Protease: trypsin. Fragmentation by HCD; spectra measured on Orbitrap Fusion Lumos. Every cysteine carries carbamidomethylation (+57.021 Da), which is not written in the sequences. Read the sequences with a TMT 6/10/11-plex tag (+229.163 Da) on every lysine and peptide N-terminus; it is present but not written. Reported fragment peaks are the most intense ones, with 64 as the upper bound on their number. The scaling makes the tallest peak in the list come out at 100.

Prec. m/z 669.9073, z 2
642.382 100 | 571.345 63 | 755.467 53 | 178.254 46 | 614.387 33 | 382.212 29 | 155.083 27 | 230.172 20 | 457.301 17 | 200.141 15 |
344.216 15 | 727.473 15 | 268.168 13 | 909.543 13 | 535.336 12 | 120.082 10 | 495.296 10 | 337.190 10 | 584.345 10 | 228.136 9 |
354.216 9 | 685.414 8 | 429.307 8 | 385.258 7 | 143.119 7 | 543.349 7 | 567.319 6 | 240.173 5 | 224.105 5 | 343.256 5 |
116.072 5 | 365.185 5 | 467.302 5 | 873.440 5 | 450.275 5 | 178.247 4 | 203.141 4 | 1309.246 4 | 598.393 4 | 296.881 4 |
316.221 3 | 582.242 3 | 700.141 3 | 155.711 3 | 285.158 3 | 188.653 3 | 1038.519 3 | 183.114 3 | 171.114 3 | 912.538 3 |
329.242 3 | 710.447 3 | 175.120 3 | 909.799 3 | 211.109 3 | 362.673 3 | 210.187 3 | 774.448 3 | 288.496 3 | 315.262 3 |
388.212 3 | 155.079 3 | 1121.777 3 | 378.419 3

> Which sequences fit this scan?
NLNAIPGLNLA, firm

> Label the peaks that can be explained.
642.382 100 [b4] | 571.345 63 [b3] | 755.467 53 [b5] | 178.254 46 [unknown] | 614.387 33 [a4] | 382.212 29 [PGLN internal] | 155.083 27 [PG internal] | 230.172 20 [cleaved tag] | 457.301 17 [b2] | 200.141 15 [LN-CO internal] |
344.216 15 [b1] | 727.473 15 [a5] | 268.168 13 [IPG internal] | 909.543 13 [b7] | 535.336 12 [unknown] | 120.082 10 [unknown] | 495.296 10 [PGLNL internal] | 337.190 10 [unknown] | 584.345 10 [y6] | 228.136 9 [LN internal] |
354.216 9 [unknown] | 685.414 8 [unknown] | 429.307 8 [a2] | 385.258 7 [unknown] | 143.119 7 [GL-CO internal] | 543.349 7 [a3] | 567.319 6 [y6-NH3] | 240.173 5 [unknown] | 224.105 5 [unknown] | 343.256 5 [unknown] |
116.072 5 [unknown] | 365.185 5 [unknown] | 467.302 5 [unknown] | 873.440 5 [unknown] | 450.275 5 [unknown] | 178.247 4 [unknown] | 203.141 4 [y2] | 1309.246 4 [unknown] | 598.393 4 [unknown] | 296.881 4 [unknown] |
316.221 3 [a1] | 582.242 3 [unknown] | 700.141 3 [unknown] | 155.711 3 [unknown] | 285.158 3 [GLN internal] | 188.653 3 [unknown] | 1038.519 3 [unknown] | 183.114 3 [unknown] | 171.114 3 [GL internal] | 912.538 3 [unknown] |
329.242 3 [unknown] | 710.447 3 [unknown] | 175.120 3 [unknown] | 909.799 3 [unknown] | 211.109 3 [unknown] | 362.673 3 [unknown] | 210.187 3 [unknown] | 774.448 3 [unknown] | 288.496 3 [unknown] | 315.262 3 [unknown] |
388.212 3 [unknown] | 155.079 3 [unknown] | 1121.777 3 [unknown] | 378.419 3 [unknown]